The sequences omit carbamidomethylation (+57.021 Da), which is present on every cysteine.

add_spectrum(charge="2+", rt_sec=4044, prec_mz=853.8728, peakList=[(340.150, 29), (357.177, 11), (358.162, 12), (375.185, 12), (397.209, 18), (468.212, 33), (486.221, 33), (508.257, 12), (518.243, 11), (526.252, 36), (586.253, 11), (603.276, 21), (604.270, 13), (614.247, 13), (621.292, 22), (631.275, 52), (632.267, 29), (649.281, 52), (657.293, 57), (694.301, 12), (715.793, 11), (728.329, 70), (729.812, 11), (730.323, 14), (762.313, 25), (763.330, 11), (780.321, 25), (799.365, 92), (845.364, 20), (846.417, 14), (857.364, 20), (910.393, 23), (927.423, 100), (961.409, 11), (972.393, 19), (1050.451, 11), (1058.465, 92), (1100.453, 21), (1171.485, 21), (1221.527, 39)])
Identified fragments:
- b3-NH3, 340.150
- b3, 357.177
- y3, 397.209
- b4-H2O, 468.212
- b4, 486.221
- y4, 526.252
- a5, 621.292
- b5-H2O, 631.275
- b5, 649.281
- y5, 657.293
- y6, 728.329
- b6-H2O, 762.313
- b6, 780.321
- y7, 799.365
- precursor-NH3++, 845.364
- y8-NH3, 910.393
- y8, 927.423
- b8-H2O, 961.409
- b9, 1050.451
- y9, 1058.465
- y10, 1221.527
Possible identities:
* ELNEYMQAAMESYK [0.99]
Precursor error: -1.0 ppm | Matched intensity: 75% | Bond coverage: 9 of 13 | Stretches of unproven order: E1-N3, S12-K14

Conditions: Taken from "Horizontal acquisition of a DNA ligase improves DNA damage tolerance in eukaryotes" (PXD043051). Sample origin: Adineta vaga. Recorded for this sample: material: whole animal soluble protein extract. The protease here was trypsin. Instrument for these spectra: timsTOF Pro.